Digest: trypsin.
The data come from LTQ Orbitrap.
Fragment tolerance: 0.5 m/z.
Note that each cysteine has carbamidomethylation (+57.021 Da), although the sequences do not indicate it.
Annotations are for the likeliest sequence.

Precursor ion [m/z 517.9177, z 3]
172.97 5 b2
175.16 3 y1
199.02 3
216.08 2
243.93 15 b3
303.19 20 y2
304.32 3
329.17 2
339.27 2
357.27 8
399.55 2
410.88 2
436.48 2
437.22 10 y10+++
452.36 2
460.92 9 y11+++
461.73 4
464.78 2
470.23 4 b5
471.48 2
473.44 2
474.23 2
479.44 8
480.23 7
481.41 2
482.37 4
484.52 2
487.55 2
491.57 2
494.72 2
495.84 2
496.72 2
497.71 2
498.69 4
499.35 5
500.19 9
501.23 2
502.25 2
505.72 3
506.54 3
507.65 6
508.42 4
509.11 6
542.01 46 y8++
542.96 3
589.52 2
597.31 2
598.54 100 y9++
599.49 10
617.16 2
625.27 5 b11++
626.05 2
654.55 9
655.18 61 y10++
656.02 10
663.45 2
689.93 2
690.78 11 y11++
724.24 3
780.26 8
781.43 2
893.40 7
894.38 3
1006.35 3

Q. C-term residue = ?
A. R, that is, arginine.

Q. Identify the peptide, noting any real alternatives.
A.
1. DGALICTSCRDKR (high, 99%)